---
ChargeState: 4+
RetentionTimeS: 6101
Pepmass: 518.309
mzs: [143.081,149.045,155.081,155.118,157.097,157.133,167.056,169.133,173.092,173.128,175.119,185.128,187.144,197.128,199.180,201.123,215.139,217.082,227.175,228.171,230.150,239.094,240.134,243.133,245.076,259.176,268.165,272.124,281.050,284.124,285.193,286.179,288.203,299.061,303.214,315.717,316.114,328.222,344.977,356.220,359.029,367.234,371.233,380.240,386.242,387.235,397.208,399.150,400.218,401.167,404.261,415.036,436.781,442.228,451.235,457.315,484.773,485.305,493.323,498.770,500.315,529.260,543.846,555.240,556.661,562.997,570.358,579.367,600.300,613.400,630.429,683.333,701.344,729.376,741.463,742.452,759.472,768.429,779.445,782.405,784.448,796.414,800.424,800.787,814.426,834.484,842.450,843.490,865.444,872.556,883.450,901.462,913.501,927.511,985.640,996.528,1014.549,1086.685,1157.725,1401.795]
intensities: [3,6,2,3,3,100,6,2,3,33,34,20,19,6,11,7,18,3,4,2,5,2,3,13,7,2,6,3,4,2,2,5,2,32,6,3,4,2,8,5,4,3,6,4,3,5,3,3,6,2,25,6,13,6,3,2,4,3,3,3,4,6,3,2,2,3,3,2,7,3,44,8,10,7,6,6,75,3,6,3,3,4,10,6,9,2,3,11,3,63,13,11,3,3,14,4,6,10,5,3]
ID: AITVKGVDEATIIEILTKR (secure, 99%)
Theoretical neutral mass: 2069.2096 Da
Matched intensity: 74%
Bonds covered: 16 of 18
Fragment annotation: [(155.081, "int AT-H2O"), (157.097, "int GV"), (157.133, "a2"), (173.092, "int AT"), (173.128, "int TV-CO"), (175.119, "y1"), (185.128, "b2"), (187.144, "int IT-CO"), (197.128, "int IT-H2O"), (199.180, "int II-CO"), (201.123, "int TV"), (215.139, "int IT"), (217.082, "int DE-CO"), (227.175, "int II"), (228.171, "int VK"), (230.150, "int TK"), (243.133, "int IE"), (245.076, "int DE"), (259.176, "y4 2+"), (268.165, "b3-H2O"), (272.124, "int GVD"), (285.193, "int VKG"), (286.179, "b3"), (303.214, "y2"), (315.717, "y5 2+"), (316.114, "int DEA"), (328.222, "int TII"), (356.220, "int IIE"), (367.234, "b4-H2O"), (371.233, "y6-H2O 2+"), (380.240, "y6 2+"), (386.242, "int TVKG"), (387.235, "y3-NH3"), (400.218, "int KGVD"), (401.167, "int GVDE"), (404.261, "y3"), (436.781, "y7 2+"), (493.323, "y8 2+"), (500.315, "y4-NH3"), (543.846, "y9 2+"), (570.358, "b6"), (579.367, "y10 2+"), (613.400, "y5-NH3"), (630.429, "y5"), (741.463, "y6-H2O"), (742.452, "y6-NH3"), (759.472, "y6"), (779.445, "y14 2+"), (834.484, "y15-H2O 2+"), (843.490, "y15 2+"), (872.556, "y7"), (913.501, "b9"), (985.640, "y8"), (1086.685, "y9"), (1157.725, "y10"), (1401.795, "y12")]

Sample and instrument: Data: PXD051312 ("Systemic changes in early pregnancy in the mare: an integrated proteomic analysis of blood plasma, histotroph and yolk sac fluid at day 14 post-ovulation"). The material is from Equus caballus. The proteins were cleaved with trypsin. Fragmentation by HCD.